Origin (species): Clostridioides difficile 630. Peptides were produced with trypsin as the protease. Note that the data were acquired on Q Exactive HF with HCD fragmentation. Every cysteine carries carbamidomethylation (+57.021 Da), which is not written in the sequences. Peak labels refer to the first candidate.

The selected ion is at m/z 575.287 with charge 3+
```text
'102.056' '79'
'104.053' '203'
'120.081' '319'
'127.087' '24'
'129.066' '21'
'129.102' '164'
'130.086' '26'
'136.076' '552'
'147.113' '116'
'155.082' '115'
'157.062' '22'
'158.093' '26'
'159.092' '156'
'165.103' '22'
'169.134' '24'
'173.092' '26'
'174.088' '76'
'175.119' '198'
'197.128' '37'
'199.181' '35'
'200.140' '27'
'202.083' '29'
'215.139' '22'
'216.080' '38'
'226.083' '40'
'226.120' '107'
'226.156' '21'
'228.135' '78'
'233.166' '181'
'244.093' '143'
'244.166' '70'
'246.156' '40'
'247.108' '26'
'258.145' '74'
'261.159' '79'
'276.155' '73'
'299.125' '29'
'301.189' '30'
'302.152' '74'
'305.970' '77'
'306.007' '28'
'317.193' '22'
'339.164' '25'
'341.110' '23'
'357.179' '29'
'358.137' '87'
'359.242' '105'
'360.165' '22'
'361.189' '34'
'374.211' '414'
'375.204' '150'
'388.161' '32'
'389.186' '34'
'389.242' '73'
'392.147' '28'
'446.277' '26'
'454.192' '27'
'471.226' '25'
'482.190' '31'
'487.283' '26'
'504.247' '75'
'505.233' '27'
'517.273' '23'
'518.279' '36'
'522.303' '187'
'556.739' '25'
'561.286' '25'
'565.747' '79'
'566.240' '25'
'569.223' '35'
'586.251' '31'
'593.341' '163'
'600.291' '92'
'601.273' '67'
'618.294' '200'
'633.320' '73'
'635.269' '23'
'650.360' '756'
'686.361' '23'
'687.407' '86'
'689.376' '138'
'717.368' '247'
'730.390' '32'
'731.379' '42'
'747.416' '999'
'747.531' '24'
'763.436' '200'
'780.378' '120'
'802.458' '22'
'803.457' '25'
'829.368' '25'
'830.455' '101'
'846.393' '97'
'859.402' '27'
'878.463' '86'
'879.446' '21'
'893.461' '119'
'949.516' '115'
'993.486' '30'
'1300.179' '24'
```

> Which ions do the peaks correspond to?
{"175.119": "y1", "246.156": "y2", "359.242": "y3", "522.303": "y4", "593.341": "y5", "650.360": "y6", "747.416": "y7", "374.211": "y7++", "878.463": "y8", "993.486": "y9", "261.159": "b2", "375.204": "b3", "504.247": "b4", "618.294": "b5", "731.379": "b6", "846.393": "b7", "158.093": "y1-NH3", "730.390": "y7-NH3", "780.378": "y14-NH3++", "829.368": "b7-NH3", "233.166": "a2", "127.087": "internal PG-CO", "129.066": "internal GA", "155.082": "internal PG", "200.140": "internal IN-CO", "226.083": "internal NE-H2O", "226.120": "internal PGA", "228.135": "internal IN", "244.093": "internal NE", "357.179": "internal INE", "358.137": "internal NEN", "389.186": "internal PGAY", "102.056": "Imm-E", "104.053": "Imm-M", "120.081": "Imm-F", "136.076": "Imm-Y"}

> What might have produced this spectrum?
FINENIDMPGAYLAR
Posterior probability: 99%
Probably mixed in: RNPYSVILFDEIEK (3+), giving y1 147.113, y2 276.155, y3 389.242, y4 518.279, b6 717.368, b7 830.455, y7 893.461